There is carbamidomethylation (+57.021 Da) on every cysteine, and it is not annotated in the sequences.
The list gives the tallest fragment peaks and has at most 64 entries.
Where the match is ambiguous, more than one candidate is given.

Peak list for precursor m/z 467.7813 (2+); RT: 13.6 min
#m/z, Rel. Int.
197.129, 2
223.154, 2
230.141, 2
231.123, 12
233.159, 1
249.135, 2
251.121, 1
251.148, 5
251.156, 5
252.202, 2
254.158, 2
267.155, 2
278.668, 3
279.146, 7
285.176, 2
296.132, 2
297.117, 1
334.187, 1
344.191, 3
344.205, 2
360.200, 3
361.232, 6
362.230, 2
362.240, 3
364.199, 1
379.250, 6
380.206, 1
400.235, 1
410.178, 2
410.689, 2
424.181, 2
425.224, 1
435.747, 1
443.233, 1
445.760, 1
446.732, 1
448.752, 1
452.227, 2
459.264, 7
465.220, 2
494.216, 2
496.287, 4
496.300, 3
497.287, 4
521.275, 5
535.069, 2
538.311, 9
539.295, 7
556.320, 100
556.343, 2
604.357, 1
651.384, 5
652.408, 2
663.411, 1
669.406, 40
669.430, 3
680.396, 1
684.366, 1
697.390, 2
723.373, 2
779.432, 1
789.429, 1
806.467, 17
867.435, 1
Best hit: KHLPVGQR
Match confidence: firm, 99%
Modified residues: none
Monoisotopic mass: 933.5508 Da
Precursor error: -3.0 ppm
Share of listed intensity explained: 60%
Backbone bonds with an ion: 5 of 7
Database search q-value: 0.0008
Protein's organism: Escherichia coli
Precursor neutral mass: 933.548 Da
Cleavage: one end was not made by the enzyme
Assignments:
y5	556.32
y6	669.41
y7	806.47
y5-NH3	539.30
y4	459.26
b3	379.25
b3-H2O	361.23
y3	360.20
y5²⁺	278.67
b2-NH3	249.14
int PV	197.13
y4²⁺	230.14
y7-NH3	789.43

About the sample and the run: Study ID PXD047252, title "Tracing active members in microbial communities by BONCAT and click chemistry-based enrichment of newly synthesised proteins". Species listed for the study: Saccharomyces cerevisiae and Escherichia coli str. K-12 substr. W3110. Sample details: extract: newly synthesised protein eluate (amino acid-blocked streptavidin beads). The digest was prepared with trypsin. Mass spectrometer used: Bruker Daltonics timsTOF series.